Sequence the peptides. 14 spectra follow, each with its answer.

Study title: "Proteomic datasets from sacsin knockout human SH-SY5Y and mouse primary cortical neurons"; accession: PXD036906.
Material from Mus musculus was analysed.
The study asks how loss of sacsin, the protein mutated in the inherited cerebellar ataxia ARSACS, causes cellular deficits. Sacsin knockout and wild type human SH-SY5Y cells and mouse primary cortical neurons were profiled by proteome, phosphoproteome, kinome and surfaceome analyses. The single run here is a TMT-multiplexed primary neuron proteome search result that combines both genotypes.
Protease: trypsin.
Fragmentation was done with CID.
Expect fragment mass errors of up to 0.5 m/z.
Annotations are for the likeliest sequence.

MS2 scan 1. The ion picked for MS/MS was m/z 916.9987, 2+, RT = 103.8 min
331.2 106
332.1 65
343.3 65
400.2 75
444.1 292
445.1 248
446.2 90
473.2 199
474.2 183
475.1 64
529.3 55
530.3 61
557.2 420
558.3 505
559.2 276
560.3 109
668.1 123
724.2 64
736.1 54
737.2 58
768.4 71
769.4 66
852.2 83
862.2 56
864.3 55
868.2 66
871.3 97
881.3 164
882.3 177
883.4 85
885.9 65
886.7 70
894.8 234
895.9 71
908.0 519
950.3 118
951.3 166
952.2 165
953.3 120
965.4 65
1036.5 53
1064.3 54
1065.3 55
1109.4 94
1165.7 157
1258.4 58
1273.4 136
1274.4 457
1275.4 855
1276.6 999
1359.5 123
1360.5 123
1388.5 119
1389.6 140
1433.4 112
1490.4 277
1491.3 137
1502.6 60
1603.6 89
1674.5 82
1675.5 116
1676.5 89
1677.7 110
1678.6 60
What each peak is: [(668.1, "y5"), (868.2, "y7"), (1109.4, "y9"), (1433.4, "y12"), (1490.4, "y13"), (343.3, "b1"), (400.2, "b2"), (724.2, "b5"), (852.2, "b6"), (965.4, "b7"), (1036.5, "b8"), (1165.7, "b9"), (908.0, "prec-H2O^2"), (1491.3, "y13 M+1")]
Sequence: (+229.16)-IGPNIQLAEC(+57.02)YGLR
Estimated probability: 0.90
PTMs: a TMT 6/10/11-plex tag on the N-terminus and carbamidomethylation on C10
Mass error: +0.6 ppm
Share of listed intensity explained: 19%
Taxon: Mus musculus
Precursor neutral mass: 1831.983 Da

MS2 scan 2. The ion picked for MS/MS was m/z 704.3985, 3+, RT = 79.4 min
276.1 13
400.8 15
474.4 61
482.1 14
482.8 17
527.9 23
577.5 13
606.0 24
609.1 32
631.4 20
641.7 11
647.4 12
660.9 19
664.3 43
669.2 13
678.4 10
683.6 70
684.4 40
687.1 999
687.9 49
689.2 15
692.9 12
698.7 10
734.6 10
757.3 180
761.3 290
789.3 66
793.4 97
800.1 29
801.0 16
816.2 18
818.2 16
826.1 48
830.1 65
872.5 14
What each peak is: [(830.1, "y7"), (527.9, "b7^2"), (800.1, "b5-H2O"), (801.0, "b5-H2O M+1")]
Sequence: (+229.16)-AIFQEVHVQSLLQVDR
Estimated probability: 0.90
PTMs: a TMT 6/10/11-plex tag on the N-terminus
Mass error: -0.1 ppm
Share of listed intensity explained: 6%
Taxon: Mus musculus
Precursor neutral mass: 2110.174 Da

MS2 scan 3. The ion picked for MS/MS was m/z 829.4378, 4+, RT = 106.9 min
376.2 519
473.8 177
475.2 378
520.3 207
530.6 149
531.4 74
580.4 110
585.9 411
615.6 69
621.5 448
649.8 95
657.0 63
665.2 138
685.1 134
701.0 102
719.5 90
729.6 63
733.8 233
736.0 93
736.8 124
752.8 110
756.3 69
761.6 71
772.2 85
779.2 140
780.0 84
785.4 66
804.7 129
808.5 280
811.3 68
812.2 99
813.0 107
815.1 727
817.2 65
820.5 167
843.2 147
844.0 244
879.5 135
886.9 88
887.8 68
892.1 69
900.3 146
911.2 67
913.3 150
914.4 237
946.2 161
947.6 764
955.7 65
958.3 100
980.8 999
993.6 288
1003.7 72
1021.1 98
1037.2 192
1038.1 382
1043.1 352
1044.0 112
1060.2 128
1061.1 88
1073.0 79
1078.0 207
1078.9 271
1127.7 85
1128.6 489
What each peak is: [(376.2, "y1"), (475.2, "y2"), (473.8, "y6^2"), (530.6, "y7^2"), (580.4, "y8^2"), (701.0, "y11^2"), (815.1, "y14^2"), (844.0, "y15^2"), (879.5, "y16^2"), (1073.0, "y20^2"), (585.9, "b8^2"), (886.9, "b15^2"), (993.6, "b18^2"), (1043.1, "b19^2"), (1078.9, "b20^2"), (1128.6, "b21^2")]
Sequence: (+229.16)-SPFYVSFLAGC(+57.02)VAGSAAAVAVNPC(+57.02)DVVK(+229.16)
Estimated probability: 0.99
PTMs: a TMT 6/10/11-plex tag on the N-terminus, carbamidomethylation on C11, carbamidomethylation on C24 and a TMT 6/10/11-plex tag on K28
Mass error: -0.7 ppm
Share of listed intensity explained: 37%
Taxon: Mus musculus
Precursor neutral mass: 3313.722 Da

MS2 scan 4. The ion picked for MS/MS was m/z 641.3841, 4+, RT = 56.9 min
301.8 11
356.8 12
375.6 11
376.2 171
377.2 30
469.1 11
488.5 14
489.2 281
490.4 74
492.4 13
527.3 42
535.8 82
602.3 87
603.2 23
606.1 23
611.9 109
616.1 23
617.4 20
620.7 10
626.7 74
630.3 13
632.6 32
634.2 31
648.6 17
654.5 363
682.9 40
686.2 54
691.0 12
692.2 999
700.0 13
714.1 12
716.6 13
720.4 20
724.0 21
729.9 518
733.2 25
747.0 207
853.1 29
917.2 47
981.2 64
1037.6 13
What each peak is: [(376.2, "y1"), (489.2, "y2"), (602.3, "y3"), (535.8, "y7^2"), (747.0, "b11^2"), (853.1, "b13^2"), (917.2, "b14^2"), (611.9, "b14^3"), (981.2, "b15^2"), (654.5, "b15^3"), (692.2, "b16^3"), (729.9, "b17^3"), (377.2, "y1 M+1"), (490.4, "y2 M+1"), (603.2, "y3 M+1")]
Sequence: (+229.16)-RQSHLLLQSSLPDQQLLK(+229.16)
Estimated probability: 0.90
PTMs: a TMT 6/10/11-plex tag on the N-terminus and a TMT 6/10/11-plex tag on K18
Mass error: +0.5 ppm
Share of listed intensity explained: 84%
Taxon: Mus musculus
Precursor neutral mass: 2561.507 Da

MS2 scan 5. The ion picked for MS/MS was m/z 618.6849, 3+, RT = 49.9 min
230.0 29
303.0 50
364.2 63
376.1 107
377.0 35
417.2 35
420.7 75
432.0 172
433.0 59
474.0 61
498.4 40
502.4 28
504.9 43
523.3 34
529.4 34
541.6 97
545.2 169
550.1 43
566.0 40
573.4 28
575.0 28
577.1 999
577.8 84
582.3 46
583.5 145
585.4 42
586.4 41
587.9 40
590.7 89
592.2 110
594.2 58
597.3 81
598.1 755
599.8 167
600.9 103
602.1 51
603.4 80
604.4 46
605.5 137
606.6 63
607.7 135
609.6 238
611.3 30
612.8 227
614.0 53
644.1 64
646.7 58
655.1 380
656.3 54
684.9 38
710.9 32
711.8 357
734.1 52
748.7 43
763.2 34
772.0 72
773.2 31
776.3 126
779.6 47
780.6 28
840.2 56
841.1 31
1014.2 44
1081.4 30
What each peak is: [(303.0, "y2"), (432.0, "y3"), (545.2, "y4"), (644.1, "y5"), (1014.2, "y8"), (684.9, "y11^2"), (748.7, "y12^2"), (541.6, "b7^2"), (605.5, "b8^2"), (655.1, "b9^2"), (711.8, "b10^2"), (776.3, "b11^2"), (612.8, "prec-H2O^3"), (433.0, "y3 M+1")]
Sequence: (+229.16)-QQQLLNQQVLEQR
Estimated probability: 0.90
PTMs: a TMT 6/10/11-plex tag on the N-terminus
Mass error: +0.4 ppm
Share of listed intensity explained: 29%
Taxon: Mus musculus
Precursor neutral mass: 1853.033 Da

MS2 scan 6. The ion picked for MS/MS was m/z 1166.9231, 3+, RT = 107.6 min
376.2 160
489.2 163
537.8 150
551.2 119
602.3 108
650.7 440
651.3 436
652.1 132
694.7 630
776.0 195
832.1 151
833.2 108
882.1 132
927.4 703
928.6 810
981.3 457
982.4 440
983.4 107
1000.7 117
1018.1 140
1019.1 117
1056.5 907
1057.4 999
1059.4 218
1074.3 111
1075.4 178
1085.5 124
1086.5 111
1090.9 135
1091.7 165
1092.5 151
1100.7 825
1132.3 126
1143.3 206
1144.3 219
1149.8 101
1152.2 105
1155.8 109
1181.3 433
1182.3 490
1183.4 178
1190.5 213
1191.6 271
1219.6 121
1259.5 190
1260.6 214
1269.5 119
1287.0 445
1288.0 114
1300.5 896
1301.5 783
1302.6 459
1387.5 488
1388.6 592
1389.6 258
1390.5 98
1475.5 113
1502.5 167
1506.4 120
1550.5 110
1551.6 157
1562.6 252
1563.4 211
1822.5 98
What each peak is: [(376.2, "y1"), (489.2, "y2"), (602.3, "y3"), (927.4, "y6"), (1074.3, "y7"), (537.8, "y7^2"), (1300.5, "y9"), (650.7, "y9^2"), (1387.5, "y10"), (694.7, "y10^2"), (1059.4, "y15^2"), (1259.5, "y19^2"), (551.2, "b3"), (882.1, "b6"), (981.3, "b7"), (1181.3, "b9"), (1056.5, "b16^2"), (1287.0, "b20^2"), (1562.6, "b25^2"), (1057.4, "y7-NH3"), (1090.9, "b17-H2O^2"), (1301.5, "y9 M+1")]
Sequence: (+229.16)-FSSPSFVSISNDC(+57.02)YQYSPEFPLDILK(+229.16)
Estimated probability: 0.99
PTMs: a TMT 6/10/11-plex tag on the N-terminus, carbamidomethylation on C13 and a TMT 6/10/11-plex tag on K26
Mass error: +0.1 ppm
Share of listed intensity explained: 49%
Taxon: Mus musculus
Precursor neutral mass: 3497.747 Da

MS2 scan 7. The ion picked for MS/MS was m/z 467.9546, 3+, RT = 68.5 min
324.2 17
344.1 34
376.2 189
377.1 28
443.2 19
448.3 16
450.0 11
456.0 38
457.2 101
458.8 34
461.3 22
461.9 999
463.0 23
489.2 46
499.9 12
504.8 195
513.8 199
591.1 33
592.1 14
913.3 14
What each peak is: [(376.2, "y1"), (489.2, "y2"), (913.3, "b6"), (457.2, "b6^2"), (513.8, "b7^2"), (504.8, "b7-H2O^2"), (461.9, "prec-H2O^3"), (377.1, "y1 M+1")]
Sequence: (+229.16)-WLPEGTLK(+229.16)
Estimated probability: 0.90
PTMs: a TMT 6/10/11-plex tag on the N-terminus and a TMT 6/10/11-plex tag on K8
Mass error: -1.0 ppm
Share of listed intensity explained: 87%
Taxon: Mus musculus
Precursor neutral mass: 1400.842 Da

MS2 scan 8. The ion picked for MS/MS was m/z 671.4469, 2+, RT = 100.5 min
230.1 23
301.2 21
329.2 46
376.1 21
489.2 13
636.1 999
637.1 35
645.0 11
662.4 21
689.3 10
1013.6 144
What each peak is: [(376.1, "y1"), (489.2, "y2"), (1013.6, "y7"), (329.2, "b1"), (636.1, "b4-NH3"), (301.2, "a1"), (662.4, "prec-H2O^2"), (637.1, "b4-NH3 M+1")]
Sequence: (+229.16)-VPNLSLIK(+229.16)
Estimated probability: 0.99
PTMs: a TMT 6/10/11-plex tag on the N-terminus and a TMT 6/10/11-plex tag on K8
Mass error: -0.4 ppm
Share of listed intensity explained: 97%
Taxon: Mus musculus
Precursor neutral mass: 1340.879 Da

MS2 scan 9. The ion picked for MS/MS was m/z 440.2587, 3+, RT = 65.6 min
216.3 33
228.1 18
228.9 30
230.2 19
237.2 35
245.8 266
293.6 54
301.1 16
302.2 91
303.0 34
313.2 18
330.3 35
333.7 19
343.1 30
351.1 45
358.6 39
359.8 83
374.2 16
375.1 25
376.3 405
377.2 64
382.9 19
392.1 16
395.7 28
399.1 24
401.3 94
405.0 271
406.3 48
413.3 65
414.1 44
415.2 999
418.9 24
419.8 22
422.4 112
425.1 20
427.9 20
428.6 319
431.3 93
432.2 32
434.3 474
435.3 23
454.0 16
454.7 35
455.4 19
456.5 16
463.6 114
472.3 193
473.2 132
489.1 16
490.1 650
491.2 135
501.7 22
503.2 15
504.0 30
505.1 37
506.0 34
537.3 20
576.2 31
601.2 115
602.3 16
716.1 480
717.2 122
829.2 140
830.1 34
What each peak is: [(376.3, "y1"), (490.1, "y2"), (245.8, "y2^2"), (302.2, "y3^2"), (359.8, "y4^2"), (601.2, "b3"), (716.1, "b4"), (358.6, "b4^2"), (829.2, "b5"), (415.2, "b5^2"), (434.3, "prec-H2O^3"), (377.2, "y1 M+1"), (491.2, "y2 M+1"), (602.3, "b3 M+1"), (717.2, "b4 M+1"), (830.1, "b5 M+1")]
Sequence: (+229.16)-ELEDLNK(+229.16)
Estimated probability: 0.95
PTMs: a TMT 6/10/11-plex tag on the N-terminus and a TMT 6/10/11-plex tag on K7
Mass error: -0.2 ppm
Share of listed intensity explained: 63%
Precursor neutral mass: 1317.754 Da

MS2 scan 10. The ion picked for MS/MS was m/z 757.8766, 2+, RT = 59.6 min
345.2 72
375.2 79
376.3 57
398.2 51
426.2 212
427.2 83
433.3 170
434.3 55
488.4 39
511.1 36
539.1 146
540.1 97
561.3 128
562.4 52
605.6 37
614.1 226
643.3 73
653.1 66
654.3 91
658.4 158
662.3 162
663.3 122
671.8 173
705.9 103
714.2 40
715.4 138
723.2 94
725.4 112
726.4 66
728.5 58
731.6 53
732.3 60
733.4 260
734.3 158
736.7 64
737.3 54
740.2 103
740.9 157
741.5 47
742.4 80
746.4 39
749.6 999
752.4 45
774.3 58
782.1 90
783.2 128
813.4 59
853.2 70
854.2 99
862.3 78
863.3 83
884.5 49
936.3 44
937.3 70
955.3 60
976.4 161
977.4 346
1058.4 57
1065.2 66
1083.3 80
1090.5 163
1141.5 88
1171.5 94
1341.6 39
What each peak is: [(433.3, "y2"), (561.3, "y3"), (662.3, "y4"), (733.4, "y5"), (976.4, "y7"), (614.1, "y9^2"), (1341.6, "y10"), (426.2, "b3"), (539.1, "b4"), (653.1, "b5"), (782.1, "b6"), (853.2, "b7"), (715.4, "y5-H2O"), (936.3, "b8-H2O"), (937.3, "b8-NH3"), (398.2, "a3"), (511.1, "a4"), (427.2, "b3 M+1"), (434.3, "y2 M+1"), (562.4, "y3 M+1"), (734.3, "y5 M+1")]
Sequence: (+42.01)-MDHLNEATQGK(+229.16)
Estimated probability: 0.99
PTMs: acetylation on the N-terminus and a TMT 6/10/11-plex tag on K11
Mass error: -0.7 ppm
Share of listed intensity explained: 34%
Taxon: Mus musculus
Precursor neutral mass: 1513.739 Da

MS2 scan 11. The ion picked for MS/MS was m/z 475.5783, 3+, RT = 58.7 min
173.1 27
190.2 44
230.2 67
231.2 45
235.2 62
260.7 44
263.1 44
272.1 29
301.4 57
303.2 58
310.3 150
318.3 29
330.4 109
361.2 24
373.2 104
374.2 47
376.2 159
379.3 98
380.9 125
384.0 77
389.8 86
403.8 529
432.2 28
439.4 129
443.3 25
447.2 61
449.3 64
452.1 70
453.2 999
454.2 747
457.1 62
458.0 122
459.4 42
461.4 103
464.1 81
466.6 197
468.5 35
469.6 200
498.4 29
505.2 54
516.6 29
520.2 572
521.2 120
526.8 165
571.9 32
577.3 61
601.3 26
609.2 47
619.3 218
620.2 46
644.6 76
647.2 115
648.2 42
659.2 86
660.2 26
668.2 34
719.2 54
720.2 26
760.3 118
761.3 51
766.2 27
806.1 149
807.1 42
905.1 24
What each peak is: [(272.1, "y2"), (373.2, "y3"), (520.2, "y4"), (619.3, "y5"), (310.3, "y5^2"), (505.2, "b2"), (659.2, "b4"), (806.1, "b5"), (403.8, "b5^2"), (453.2, "b6^2"), (526.8, "b7^2"), (577.3, "b8^2"), (601.3, "y5-H2O"), (469.6, "prec-H2O^3"), (521.2, "y4 M+1"), (620.2, "y5 M+1"), (660.2, "b4 M+1"), (807.1, "b5 M+1")]
Sequence: (+229.16)-DC(+57.02)PGFVFTPR
Estimated probability: 0.99
PTMs: a TMT 6/10/11-plex tag on the N-terminus and carbamidomethylation on C2
Mass error: +0.7 ppm
Share of listed intensity explained: 49%
Taxon: Mus musculus
Precursor neutral mass: 1423.713 Da

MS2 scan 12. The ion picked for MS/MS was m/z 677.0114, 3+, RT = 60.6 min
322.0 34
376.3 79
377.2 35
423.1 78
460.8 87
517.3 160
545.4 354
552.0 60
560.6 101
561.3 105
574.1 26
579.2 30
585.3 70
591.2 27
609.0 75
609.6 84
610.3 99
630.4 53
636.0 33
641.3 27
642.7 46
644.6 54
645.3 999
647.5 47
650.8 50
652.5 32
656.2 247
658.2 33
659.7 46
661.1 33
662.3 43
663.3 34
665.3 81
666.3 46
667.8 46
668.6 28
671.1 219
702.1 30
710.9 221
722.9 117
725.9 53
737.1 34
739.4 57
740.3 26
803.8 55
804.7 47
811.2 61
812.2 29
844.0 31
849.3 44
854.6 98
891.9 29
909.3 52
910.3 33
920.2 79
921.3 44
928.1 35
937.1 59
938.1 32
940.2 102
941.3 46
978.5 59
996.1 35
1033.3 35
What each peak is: [(322.0, "y2"), (423.1, "y3"), (552.0, "y4"), (609.0, "y5"), (737.1, "y7"), (909.3, "y9"), (996.1, "y10"), (849.3, "b6"), (920.2, "b7"), (460.8, "b7^2"), (1033.3, "b8"), (517.3, "b8^2"), (561.3, "b9^2"), (710.9, "b13^2"), (854.6, "b16^2"), (671.1, "prec-H2O^3"), (910.3, "y9 M+1"), (921.3, "b7 M+1")]
Sequence: (+229.16)-LGTQGYALSGDGAGETFR
Estimated probability: 0.90
PTMs: a TMT 6/10/11-plex tag on the N-terminus
Mass error: +0.4 ppm
Share of listed intensity explained: 28%
Taxon: Mus musculus
Precursor neutral mass: 2028.012 Da

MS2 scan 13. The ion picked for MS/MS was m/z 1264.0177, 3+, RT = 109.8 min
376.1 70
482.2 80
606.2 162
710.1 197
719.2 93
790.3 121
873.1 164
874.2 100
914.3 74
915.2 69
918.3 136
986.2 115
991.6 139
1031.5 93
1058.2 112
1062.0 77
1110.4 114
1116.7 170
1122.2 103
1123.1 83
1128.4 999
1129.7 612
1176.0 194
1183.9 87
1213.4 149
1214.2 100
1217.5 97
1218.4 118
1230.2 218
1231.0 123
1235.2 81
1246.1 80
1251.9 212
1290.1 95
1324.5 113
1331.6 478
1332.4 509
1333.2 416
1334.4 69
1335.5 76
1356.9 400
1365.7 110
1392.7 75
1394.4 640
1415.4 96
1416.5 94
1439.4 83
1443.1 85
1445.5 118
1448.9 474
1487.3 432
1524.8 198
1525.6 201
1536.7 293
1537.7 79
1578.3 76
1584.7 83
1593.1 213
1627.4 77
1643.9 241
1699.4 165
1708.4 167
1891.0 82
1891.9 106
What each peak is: [(376.1, "y1"), (606.2, "y3"), (719.2, "y4"), (790.3, "y5"), (918.3, "y6"), (1031.5, "y7"), (1217.5, "y9"), (1331.6, "y10"), (1643.9, "y13"), (1128.4, "b10"), (1324.5, "b12"), (1584.7, "b14"), (1230.2, "b22^2"), (1536.7, "b28^2"), (1593.1, "b29^2"), (1110.4, "b10-H2O")]
Sequence: (+229.16)-SAPVSGSVTIPVLFNESTMAQLNGELQALTEK(+229.16)
Estimated probability: 0.90
PTMs: a TMT 6/10/11-plex tag on the N-terminus and a TMT 6/10/11-plex tag on K32
Mass error: +1.0 ppm
Share of listed intensity explained: 30%
Taxon: Mus musculus
Precursor neutral mass: 3789.031 Da

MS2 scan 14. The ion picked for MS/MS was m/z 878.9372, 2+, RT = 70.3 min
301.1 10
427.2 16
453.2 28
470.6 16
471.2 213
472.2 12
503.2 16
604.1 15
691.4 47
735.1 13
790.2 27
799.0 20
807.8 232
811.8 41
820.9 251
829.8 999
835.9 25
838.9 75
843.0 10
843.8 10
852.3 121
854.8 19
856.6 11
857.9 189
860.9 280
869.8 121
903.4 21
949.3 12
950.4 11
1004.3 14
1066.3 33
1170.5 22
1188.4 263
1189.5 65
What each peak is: [(503.2, "y5"), (691.4, "y7"), (790.2, "y8"), (903.4, "y9"), (1188.4, "y12"), (1066.3, "b8"), (1170.5, "y12-H2O"), (471.2, "b3-H3PO4"), (829.8, "prec-H3PO4^2"), (869.8, "prec-H2O^2"), (472.2, "b3-H3PO4 M+1"), (1189.5, "y12 M+1")]
Sequence: (+229.16)-ATS(+79.97)PSTLVSTGPSSR
Estimated probability: 0.90
PTMs: a TMT 6/10/11-plex tag on the N-terminus and phosphorylation on S3
Mass error: -0.5 ppm
Share of listed intensity explained: 56%
Taxon: Mus musculus
Precursor neutral mass: 1755.860 Da